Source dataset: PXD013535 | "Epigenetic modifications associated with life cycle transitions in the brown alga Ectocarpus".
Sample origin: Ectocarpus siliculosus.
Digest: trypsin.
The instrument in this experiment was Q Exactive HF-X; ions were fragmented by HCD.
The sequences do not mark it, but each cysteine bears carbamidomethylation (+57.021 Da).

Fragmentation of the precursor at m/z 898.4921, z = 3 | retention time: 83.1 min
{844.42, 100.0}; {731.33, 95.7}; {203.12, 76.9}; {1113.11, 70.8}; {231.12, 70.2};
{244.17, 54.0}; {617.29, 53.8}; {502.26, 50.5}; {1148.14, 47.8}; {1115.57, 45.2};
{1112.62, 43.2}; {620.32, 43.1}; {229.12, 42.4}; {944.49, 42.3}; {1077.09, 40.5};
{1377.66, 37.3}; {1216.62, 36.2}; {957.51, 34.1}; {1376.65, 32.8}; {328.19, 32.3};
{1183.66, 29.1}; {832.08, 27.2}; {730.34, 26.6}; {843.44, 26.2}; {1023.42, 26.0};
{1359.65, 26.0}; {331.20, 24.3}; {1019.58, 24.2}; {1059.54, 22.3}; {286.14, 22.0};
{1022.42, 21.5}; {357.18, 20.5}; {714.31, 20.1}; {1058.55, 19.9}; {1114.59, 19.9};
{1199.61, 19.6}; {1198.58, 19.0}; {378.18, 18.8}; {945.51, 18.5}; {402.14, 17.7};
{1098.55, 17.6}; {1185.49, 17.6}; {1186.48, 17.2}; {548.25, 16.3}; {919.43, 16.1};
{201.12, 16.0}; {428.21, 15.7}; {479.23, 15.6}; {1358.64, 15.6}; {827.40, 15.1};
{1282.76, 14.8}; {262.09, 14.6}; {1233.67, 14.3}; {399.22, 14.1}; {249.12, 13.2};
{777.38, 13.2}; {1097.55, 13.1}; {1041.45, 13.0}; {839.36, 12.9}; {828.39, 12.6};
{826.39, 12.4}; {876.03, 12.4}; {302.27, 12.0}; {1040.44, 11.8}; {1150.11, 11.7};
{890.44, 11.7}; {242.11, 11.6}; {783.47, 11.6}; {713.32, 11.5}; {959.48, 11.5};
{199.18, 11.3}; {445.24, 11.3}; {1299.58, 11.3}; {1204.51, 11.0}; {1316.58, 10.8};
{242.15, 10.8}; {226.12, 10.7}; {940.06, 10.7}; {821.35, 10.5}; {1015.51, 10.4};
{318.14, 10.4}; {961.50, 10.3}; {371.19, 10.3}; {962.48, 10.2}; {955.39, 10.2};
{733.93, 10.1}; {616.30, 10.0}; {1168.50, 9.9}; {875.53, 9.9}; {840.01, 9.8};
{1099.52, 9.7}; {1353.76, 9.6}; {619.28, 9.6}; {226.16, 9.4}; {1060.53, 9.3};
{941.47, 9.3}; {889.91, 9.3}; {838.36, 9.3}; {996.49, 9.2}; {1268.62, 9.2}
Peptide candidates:
#1 IDVAAADCQALVLAPTRELAQQIVK 99%
Modified residues: only the fixed ones
Error: -1.4 ppm
Matched intensity: 19%
From protein: RNA helicase (EIF4A, D7FQL1)
Observed mass: 2692.454 Da
Fragment ions: y4++ at 244.17 | y21++ at 1148.14 | y20++ at 1112.62 | b2 at 229.12 | y19++ at 1077.09 | b3 at 328.19 | y22++ at 1183.66 | y18++ at 1019.58 | a2 at 201.12 | y11 at 1282.76 | b4 at 399.22 | y16++ isotope at 876.03 | y14++ at 783.47 | y13++ at 733.93 | y16++ at 875.53 | y15++ at 840.01 | y12 at 1353.76
Apparently also in the isolation window: MVFTSSADGGSYICTGTLLNNGNSPK [z=3] - b2 at 231.12 | y3 at 331.20 | b3 at 378.18 | y4 at 445.24 | b4 at 479.23 | y5 at 502.26 | y6 at 616.30 | y7 at 730.34 | b8 at 839.36 | y8 at 843.44 | b13 at 1316.58